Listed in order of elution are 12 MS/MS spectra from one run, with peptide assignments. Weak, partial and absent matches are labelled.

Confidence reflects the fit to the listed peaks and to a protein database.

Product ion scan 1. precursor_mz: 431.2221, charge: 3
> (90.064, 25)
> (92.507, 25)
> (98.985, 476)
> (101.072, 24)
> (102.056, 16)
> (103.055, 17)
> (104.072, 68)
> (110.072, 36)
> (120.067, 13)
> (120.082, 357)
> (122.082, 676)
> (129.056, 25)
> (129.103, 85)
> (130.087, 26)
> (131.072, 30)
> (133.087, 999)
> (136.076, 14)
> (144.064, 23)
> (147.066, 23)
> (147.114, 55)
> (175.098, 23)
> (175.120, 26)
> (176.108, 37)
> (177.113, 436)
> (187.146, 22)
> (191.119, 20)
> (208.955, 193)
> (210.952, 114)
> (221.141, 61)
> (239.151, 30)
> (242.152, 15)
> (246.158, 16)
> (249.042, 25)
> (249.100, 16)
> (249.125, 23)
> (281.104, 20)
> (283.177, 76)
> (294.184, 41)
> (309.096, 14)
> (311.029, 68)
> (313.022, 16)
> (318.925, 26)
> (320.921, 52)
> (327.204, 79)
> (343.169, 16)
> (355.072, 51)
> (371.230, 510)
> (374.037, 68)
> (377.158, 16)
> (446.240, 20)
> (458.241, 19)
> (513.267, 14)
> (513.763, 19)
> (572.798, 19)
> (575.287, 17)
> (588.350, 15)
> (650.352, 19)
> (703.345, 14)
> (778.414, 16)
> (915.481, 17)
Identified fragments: 120.082 (imm(F)) | 129.103 (y1-H2O) | 147.114 (y1) | 294.184 (y2) | 110.072 (imm(H)) | 130.087 (y1-NH3) | 101.072 (imm(Q)) | 249.125 (b2) | 458.241 (y7^2) | 513.763 (y8-NH3^2) | 572.798 (y9^2) | 650.352 (y5) | 915.481 (y7) | 778.414 (y6) | 102.056 (imm(E)) | 513.267 (y8-H2O^2)
Rank 1: FTQHQVQEFK, high

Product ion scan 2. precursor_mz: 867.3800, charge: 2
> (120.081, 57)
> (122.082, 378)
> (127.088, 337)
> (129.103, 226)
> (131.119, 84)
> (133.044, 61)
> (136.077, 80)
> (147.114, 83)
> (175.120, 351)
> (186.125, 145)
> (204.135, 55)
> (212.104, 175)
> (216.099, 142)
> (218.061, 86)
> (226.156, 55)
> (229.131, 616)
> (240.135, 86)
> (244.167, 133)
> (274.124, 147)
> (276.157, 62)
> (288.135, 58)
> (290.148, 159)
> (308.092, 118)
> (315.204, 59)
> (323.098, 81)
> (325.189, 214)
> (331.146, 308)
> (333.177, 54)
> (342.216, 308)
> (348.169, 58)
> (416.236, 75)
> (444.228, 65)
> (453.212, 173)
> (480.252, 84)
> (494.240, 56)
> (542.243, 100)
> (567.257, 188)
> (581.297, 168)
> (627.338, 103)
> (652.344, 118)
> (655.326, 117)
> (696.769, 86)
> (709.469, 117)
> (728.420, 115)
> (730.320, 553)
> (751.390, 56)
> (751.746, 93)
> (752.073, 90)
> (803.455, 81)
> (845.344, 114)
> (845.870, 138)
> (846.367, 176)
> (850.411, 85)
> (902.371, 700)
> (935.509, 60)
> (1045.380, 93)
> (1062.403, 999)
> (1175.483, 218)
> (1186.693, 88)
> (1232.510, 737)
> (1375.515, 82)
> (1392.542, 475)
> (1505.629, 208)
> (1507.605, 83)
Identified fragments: 1062.403 (y8) | 1232.510 (y10) | 902.371 (y7) | 229.131 (b2) | 730.320 (y5) | 1392.542 (y11) | 175.120 (y1) | 342.216 (b3) | 331.146 (internal LC[Carbamidomethyl]G) | 1175.483 (y9) | 325.189 (b3-NH3) | 1505.629 (y12) | 567.257 (y4) | 212.104 (b2-NH3) | 453.212 (y3) | 290.148 (y2) | 274.124 (internal LC[Carbamidomethyl]) | 655.326 (b6-NH3) | 845.344 (y6) | 542.243 (b5-NH3) | 1045.380 (y8-NH3) | 218.061 (internal C[Carbamidomethyl]G) | 696.769 (y11^2) | 1375.515 (y11-NH3) | 136.077 (imm(Y)) | 444.228 (internal LC[Carbamidomethyl]GL) | 133.044 (imm(C(cam)))
Rank 1: GK[Carbamyl]LC[Carbamidomethyl]GLC[Carbamidomethyl]GDYNYDR, low; or [Carbamyl]-GKLC[Carbamidomethyl]GLC[Carbamidomethyl]GDYNYDR, low

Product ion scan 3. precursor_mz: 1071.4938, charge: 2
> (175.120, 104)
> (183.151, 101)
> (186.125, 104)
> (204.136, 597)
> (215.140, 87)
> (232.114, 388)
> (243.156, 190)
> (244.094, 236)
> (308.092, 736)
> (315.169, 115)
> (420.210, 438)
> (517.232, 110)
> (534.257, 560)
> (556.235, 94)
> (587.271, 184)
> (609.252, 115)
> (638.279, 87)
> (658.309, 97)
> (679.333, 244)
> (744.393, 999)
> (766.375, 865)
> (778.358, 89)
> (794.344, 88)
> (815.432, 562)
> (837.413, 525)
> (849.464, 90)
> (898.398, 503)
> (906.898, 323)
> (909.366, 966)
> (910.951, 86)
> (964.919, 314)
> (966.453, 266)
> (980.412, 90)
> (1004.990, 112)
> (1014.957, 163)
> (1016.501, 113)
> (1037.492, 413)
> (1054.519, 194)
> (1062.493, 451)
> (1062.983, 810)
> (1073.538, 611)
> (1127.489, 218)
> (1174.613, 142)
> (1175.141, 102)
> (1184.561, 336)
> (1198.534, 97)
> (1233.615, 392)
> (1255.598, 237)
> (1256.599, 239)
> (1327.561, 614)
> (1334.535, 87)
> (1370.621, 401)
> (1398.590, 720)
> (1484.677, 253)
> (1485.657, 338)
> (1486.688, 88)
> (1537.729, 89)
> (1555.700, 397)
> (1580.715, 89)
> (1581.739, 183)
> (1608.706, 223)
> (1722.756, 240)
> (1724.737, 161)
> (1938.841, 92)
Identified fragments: 744.393 (y7) | 1062.983 (prec-NH3^2) | 1398.590 (b13) | 1327.561 (b12) | 204.136 (y2) | 815.432 (y8) | 534.257 (y5) | 898.398 (y17-NH3^2) | 1062.493 (prec-H2O^2) | 420.210 (y4) | 1037.492 (y10) | 1370.621 (y13) | 1555.700 (y15) | 1184.561 (y11) | 906.898 (y17^2) | 966.453 (y9) | 1484.677 (y14) | 1722.756 (b16) | 1256.599 (y12 M+1) | 1255.598 (y12) | 244.094 (internal DQ) | 1608.706 (b15) | 587.271 (b5) | 1014.957 (y19^2) | 315.169 (y3-H2O) | 517.232 (y5-NH3) | 186.125 (y2-H2O) | 658.309 (b6) | 1938.841 (b18) | 778.358 (y15^2) | 215.140 (b2)
Rank 1: LTDQEANDAFAEAPINSEGK with a sodium ion in place of a proton (+21.982 Da); the site is not settled, high

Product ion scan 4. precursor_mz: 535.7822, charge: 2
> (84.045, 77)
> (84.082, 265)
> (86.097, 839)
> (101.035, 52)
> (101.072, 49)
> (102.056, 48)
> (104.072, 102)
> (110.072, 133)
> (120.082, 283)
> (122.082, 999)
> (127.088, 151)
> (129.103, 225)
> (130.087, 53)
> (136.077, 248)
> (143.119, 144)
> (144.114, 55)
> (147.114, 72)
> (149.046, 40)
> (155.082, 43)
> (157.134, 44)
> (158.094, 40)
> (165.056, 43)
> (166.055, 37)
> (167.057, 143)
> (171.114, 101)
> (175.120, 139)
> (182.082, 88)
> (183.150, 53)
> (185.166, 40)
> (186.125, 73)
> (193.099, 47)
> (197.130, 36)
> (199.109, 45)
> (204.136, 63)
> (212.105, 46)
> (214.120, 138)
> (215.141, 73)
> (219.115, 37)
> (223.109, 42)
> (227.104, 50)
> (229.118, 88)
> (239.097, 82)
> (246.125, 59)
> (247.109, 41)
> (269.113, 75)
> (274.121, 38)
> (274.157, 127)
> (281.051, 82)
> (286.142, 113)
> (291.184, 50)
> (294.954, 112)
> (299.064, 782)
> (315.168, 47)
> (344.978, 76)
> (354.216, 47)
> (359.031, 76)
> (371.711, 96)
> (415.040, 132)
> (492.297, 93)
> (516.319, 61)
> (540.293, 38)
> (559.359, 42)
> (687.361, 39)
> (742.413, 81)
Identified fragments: 86.097 (imm(L/I)) | 84.082 (imm(K-NH3)) | 129.103 (y1-H2O) | 214.120 (b2) | 371.711 (y7^2) | 742.413 (y7) | 84.045 (imm(E-H2O)) | 186.125 (a2) | 147.114 (y1) | 204.136 (y2) | 516.319 (y5) | 130.087 (y1-NH3) | 101.035 (b1) | 101.072 (imm(Q)) | 102.056 (imm(E)) | 315.168 (y3-NH3)
Rank 1: [Carbamyl]-GLDPEALQGK, moderate

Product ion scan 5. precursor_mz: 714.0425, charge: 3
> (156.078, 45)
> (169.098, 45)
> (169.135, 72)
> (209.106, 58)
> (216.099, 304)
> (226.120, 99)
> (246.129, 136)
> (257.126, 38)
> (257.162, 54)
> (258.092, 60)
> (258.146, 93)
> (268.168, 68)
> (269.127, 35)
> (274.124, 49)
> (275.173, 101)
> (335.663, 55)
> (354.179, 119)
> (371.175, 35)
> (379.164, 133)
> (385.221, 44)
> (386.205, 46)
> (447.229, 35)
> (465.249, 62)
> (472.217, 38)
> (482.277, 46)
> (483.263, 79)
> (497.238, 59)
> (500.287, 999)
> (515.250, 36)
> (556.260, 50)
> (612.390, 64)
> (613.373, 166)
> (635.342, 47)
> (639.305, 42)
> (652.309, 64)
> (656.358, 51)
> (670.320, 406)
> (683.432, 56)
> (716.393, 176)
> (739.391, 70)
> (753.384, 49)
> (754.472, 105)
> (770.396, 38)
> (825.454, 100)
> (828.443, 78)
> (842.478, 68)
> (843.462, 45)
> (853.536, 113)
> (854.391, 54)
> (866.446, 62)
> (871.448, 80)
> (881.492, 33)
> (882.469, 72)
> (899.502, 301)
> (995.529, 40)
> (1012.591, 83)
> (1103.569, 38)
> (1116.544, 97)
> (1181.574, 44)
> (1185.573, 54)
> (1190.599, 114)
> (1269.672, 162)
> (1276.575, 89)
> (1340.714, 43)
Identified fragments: 500.287 (y4) | 216.099 (b2) | 899.502 (y8) | 613.373 (y5) | 1269.672 (y11) | 246.129 (internal C[Carbamidomethyl]L-CO) | 379.164 (b3) | 354.179 (internal PQQ) | 275.173 (y2) | 825.454 (y7-NH3) | 226.120 (internal PQ) | 258.146 (y2-NH3) | 1012.591 (y9) | 871.448 (b7) | 483.263 (y4-NH3) | 882.469 (y8-NH3) | 739.391 (y13^2) | 842.478 (y7) | 258.092 (internal PC[Carbamidomethyl]) | 209.106 (internal HA) | 257.162 (y2-H2O) | 556.260 (b9-NH3^2) | 274.124 (internal C[Carbamidomethyl]L) | 635.342 (y11^2) | 482.277 (y4-H2O) | 386.205 (y3-NH3) | 169.098 (internal AP) | 385.221 (y3-H2O) | 1340.714 (y12) | 257.126 (internal QQ) | 371.175 (internal PC[Carbamidomethyl]L) | 881.492 (y15^2)
Rank 1: TNYLK[Carbamyl]HAPC[Carbamidomethyl]LGQTLPQQK, high

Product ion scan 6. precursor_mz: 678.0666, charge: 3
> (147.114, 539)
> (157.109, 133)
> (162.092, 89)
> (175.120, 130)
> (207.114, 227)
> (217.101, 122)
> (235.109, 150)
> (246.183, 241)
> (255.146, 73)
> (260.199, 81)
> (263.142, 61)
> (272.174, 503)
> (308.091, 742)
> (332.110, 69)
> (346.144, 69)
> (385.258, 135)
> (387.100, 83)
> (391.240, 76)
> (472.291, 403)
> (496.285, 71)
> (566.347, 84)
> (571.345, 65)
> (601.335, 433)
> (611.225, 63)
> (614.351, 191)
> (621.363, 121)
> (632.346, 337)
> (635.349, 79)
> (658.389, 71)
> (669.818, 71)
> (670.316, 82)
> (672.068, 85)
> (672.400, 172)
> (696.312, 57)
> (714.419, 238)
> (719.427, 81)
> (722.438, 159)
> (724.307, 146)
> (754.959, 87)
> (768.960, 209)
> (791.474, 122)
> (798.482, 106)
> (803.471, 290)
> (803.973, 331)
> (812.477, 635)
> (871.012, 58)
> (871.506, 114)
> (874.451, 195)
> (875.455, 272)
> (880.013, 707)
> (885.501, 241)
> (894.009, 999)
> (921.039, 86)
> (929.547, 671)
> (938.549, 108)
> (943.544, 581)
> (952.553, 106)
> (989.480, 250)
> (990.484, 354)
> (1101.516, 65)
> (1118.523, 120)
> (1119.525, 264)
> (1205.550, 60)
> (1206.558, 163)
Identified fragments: 894.009 (b16^2) | 812.477 (b15^2) | 943.544 (b17^2) | 147.114 (y1) | 803.973 (b15-H2O^2 M+1) | 803.471 (b15-H2O^2) | 246.183 (y2) | 885.501 (b8) | 768.960 (b14^2) | 672.400 (prec-H2O^3 M+1) | 722.438 (b7) | 791.474 (y7) | 621.363 (b11^2) | 938.549 (y17^2) | 672.068 (prec-H2O^3) | 566.347 (b5) | 719.427 (b13^2) | 391.240 (y3-H2O) | 496.285 (y4)
Rank 1: RPVVNVGYVTRPVVSYVK, very high

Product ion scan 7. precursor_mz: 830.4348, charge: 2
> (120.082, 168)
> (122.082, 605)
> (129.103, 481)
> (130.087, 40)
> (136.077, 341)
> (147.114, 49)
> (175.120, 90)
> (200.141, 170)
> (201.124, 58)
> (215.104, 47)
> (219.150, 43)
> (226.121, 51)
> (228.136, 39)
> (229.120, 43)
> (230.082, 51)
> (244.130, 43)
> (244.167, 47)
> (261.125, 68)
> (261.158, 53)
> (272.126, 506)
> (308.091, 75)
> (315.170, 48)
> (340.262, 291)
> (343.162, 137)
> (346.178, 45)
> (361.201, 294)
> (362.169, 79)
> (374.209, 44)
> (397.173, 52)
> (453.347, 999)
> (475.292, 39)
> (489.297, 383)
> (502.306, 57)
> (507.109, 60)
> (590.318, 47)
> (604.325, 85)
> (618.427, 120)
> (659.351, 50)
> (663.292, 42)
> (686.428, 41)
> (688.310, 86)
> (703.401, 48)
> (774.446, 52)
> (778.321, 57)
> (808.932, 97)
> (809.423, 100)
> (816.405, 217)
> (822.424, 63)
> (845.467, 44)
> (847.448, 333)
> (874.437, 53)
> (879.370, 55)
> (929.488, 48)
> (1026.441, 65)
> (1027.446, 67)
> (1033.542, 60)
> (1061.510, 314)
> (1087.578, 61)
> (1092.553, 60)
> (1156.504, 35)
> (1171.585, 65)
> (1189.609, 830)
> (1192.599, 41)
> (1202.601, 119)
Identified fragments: 1189.609 (y9) | 272.126 (b2) | 129.103 (y1-H2O) | 489.297 (y3) | 136.077 (imm(Y)) | 816.405 (y6) | 343.162 (b3) | 604.325 (y4) | 1171.585 (b10) | 1092.553 (y8) | 502.306 (internal KPYI) | 659.351 (y10^2) | 147.114 (y1) | 929.488 (y7) | 315.170 (a3) | 374.209 (internal PYI) | 244.130 (a2) | 130.087 (y1-NH3)
Rank 1: [Carbamyl]-DLAKPYIPDDWRK, moderate

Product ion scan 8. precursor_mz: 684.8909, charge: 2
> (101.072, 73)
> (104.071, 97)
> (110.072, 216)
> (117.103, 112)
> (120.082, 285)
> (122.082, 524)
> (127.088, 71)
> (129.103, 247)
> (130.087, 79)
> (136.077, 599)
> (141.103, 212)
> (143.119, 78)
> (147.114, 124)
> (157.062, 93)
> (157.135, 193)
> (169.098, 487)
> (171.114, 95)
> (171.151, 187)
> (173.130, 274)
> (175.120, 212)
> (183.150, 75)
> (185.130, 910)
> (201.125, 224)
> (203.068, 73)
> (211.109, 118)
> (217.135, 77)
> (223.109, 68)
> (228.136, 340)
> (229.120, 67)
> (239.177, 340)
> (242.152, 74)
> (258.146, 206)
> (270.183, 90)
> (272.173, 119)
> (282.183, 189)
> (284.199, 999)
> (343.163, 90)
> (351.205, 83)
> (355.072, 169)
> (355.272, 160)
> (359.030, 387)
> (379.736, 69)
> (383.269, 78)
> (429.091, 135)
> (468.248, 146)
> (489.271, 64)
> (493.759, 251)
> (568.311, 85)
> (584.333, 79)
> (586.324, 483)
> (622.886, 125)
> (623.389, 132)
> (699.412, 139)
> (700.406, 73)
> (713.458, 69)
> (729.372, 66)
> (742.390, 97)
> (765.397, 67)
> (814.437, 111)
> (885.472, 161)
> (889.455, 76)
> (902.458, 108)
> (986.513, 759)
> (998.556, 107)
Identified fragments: 284.199 (b3) | 185.130 (b2) | 986.513 (y9) | 120.082 (imm(F)) | 493.759 (y9^2) | 258.146 (y3) | 157.135 (a2) | 355.272 (a4) | 742.390 (y7) | 270.183 (internal AVV) | 383.269 (b4) | 889.455 (y8) | 729.372 (internal PFNDRV)
Rank 1: IAVVPFNDRVPAA, very high

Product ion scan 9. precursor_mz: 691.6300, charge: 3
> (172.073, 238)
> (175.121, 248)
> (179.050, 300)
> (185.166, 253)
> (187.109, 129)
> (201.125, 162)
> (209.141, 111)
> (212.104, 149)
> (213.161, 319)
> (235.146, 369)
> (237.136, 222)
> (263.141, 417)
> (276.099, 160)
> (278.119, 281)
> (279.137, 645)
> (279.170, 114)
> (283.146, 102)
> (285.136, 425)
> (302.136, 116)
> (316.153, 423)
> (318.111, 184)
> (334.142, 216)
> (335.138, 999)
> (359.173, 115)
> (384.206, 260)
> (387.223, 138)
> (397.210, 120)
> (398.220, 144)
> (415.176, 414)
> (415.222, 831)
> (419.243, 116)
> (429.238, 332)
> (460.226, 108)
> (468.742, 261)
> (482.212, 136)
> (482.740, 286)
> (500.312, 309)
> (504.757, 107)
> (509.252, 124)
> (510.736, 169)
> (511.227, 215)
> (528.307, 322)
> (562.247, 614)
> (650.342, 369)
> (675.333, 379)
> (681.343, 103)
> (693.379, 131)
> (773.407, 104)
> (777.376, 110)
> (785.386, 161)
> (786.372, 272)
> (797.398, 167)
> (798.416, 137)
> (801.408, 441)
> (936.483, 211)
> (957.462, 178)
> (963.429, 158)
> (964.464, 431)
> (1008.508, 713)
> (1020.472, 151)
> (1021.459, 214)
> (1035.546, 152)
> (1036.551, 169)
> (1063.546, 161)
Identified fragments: 335.138 (b3) | 562.247 (y4) | 415.176 (y3) | 675.333 (y5) | 179.050 (y1) | 278.119 (y2) | 786.372 (y6-NH3) | 384.206 (internal FHV) | 172.073 (b2) | 334.142 (internal FAD) | 318.111 (b3-NH3) | 963.429 (y7) | 398.220 (internal IFH) | 482.212 (b4)
Rank 1: NGYFADVDNNC[Carbamidomethyl]QIFHVC[Carbamidomethyl], very high

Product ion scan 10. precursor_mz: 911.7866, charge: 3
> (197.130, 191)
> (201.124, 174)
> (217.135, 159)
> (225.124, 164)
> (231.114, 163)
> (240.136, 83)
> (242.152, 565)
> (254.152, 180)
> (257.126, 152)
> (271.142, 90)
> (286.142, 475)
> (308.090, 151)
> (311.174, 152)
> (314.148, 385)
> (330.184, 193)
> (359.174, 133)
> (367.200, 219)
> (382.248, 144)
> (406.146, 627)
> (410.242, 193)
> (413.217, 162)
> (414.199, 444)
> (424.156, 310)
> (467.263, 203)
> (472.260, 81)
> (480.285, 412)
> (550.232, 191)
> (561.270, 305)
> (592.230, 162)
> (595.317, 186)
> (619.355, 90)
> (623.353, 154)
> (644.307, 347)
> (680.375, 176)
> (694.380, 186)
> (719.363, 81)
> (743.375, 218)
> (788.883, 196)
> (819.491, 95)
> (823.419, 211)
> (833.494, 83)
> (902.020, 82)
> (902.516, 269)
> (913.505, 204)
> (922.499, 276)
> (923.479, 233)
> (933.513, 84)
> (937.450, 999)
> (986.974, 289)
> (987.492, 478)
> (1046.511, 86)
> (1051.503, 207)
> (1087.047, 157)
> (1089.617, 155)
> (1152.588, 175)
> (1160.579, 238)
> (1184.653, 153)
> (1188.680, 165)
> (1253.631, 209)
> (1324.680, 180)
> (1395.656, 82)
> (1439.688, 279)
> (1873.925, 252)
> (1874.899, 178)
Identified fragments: 937.450 (y17^2) | 242.152 (internal LQ) | 286.142 (b2) | 414.199 (b3) | 480.285 (y4) | 644.307 (b5-H2O) | 561.270 (b4) | 986.974 (y18^2) | 1439.688 (y13) | 922.499 (y8) | 1160.579 (y21^2) | 367.200 (y3) | 743.375 (b6-H2O) | 823.419 (y7) | 1253.631 (y11) | 788.883 (y14^2) | 197.130 (internal VP) | 550.232 (internal PAEHD) | 595.317 (y5) | 694.380 (y6) | 1324.680 (y12) | 1152.588 (y10) | 201.124 (internal TV) | 1087.047 (y20^2)
Rank 1: [Carbamyl]-ELQFTVVPAEHDATTEVEVDLGYK, high

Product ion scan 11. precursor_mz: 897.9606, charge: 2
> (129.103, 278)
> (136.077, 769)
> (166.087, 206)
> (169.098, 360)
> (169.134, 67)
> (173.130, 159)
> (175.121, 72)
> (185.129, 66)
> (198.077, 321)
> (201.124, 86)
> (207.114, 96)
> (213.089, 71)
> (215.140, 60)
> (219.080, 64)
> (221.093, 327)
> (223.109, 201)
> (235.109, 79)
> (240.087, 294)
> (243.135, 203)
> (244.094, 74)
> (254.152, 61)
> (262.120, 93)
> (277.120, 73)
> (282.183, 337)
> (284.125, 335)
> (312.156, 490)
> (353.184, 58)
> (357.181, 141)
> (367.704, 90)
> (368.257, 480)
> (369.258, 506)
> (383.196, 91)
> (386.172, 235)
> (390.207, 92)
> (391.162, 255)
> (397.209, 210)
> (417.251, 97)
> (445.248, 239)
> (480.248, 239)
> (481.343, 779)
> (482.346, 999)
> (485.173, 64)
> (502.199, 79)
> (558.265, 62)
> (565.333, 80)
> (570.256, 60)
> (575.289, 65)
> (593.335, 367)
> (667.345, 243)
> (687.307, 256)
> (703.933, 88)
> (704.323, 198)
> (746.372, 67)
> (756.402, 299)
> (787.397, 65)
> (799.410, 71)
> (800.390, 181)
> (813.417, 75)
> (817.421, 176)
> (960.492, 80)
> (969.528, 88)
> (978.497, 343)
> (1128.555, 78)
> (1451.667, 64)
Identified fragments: 136.077 (imm(Y)) | 312.156 (internal PVD) | 593.335 (internal PVDPAI) | 978.497 (y9) | 282.183 (internal LAP) | 284.125 (internal DPA) | 391.162 (internal ENF) | 667.345 (y6) | 445.248 (internal PAIY) | 480.248 (internal PVDPA) | 386.172 (y3) | 397.209 (internal DPAI) | 166.087 (y1) | 243.135 (b2) | 223.109 (y2) | 800.390 (b7-NH3) | 817.421 (b7) | 357.181 (b3) | 390.207 (internal FEL) | 383.196 (internal APVD) | 960.492 (y9-H2O) | 1128.555 (b10) | 799.410 (b7-H2O) | 746.372 (b6) | 215.140 (a2)
Rank 1: IENFELAPVDPAIYGF, very high

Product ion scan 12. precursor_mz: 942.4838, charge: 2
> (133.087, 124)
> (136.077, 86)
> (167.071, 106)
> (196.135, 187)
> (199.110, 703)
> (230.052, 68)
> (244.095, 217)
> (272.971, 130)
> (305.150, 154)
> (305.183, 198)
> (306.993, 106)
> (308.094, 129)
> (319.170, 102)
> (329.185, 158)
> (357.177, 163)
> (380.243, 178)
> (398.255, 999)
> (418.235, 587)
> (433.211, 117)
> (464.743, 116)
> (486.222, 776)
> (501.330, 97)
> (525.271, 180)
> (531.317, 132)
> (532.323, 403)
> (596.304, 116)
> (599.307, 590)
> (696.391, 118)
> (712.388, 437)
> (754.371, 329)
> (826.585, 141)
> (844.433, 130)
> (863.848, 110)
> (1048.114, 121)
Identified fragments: 486.222 (b4) | 599.307 (b5) | 712.388 (b6) | 754.371 (y8) | 244.095 (b2) | 305.183 (y3) | 525.271 (y5) | 357.177 (b3) | 329.185 (a3) | 596.304 (y6) | 136.077 (imm(Y))
Rank 1: [Carbamyl]-EALELIM[Oxidation]SAISAAGYTGK, high

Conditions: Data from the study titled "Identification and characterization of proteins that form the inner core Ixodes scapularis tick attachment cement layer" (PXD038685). The study covers Ixodes scapularis and Oryctolagus cuniculus. Conditions of this sample: extract: urea protein extract, trypsin digest. The protease used was trypsin. Tandem mass spectra were obtained on Q Exactive HF.